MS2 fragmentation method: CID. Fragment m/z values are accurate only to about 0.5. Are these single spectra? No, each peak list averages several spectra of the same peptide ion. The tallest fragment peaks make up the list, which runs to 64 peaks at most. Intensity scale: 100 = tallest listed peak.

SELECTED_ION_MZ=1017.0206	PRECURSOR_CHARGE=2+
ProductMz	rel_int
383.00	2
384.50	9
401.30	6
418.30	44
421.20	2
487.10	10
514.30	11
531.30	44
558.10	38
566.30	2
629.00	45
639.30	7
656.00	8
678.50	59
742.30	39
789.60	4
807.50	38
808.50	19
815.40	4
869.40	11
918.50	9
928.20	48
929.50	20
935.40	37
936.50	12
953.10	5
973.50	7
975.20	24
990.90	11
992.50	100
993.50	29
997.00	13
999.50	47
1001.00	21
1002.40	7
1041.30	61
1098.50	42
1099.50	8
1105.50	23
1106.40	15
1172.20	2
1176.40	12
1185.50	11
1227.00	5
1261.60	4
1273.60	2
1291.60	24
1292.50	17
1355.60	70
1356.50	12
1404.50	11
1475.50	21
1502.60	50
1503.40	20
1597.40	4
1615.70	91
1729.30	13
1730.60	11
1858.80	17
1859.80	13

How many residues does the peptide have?
Peptide length = 18 residues.

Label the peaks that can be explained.
- 418.30: y3
- 531.30: y4
- 678.50: y5
- 807.50: y6
- 935.40: y7
- 992.50: y8
- 1105.50: y9
- 1176.40: y10
- 1291.60: y11
- 1404.50: y12
- 1475.50: y13
- 487.10: b4
- 558.10: b5
- 629.00: b6
- 742.30: b7
- 928.20: b9
- 1041.30: b10
- 1098.50: b11
- 1355.60: b13
- 1502.60: b14
- 1615.70: b15
- 1858.80: b17
- 514.30: y4-NH3
- 918.50: y7-NH3
- 1273.60: y11-H2O
- 808.50: y6 isotope
- 936.50: y7 isotope
- 993.50: y8 isotope
- 1099.50: b11 isotope
- 1106.40: y9 isotope
- 1292.50: y11 isotope
- 1356.50: b13 isotope
- 1503.40: b14 isotope
- 1859.80: b17 isotope

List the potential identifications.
{"Q[Gln->pyro-Glu]VYLAAIDALGQEFLNER": "99%"}

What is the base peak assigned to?
The peak at m/z 992.50 belongs to y8, i.e. the last 8 residues (GQEFLNER), charge 1+.

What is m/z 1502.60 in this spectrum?
m/z 1502.60 = b14; the first 14 residues (QVYLAAIDALGQEF), charge 1+.

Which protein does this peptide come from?
Pre-mRNA-splicing factor cwf4 (cwf4, P87312), residues 225 to 242.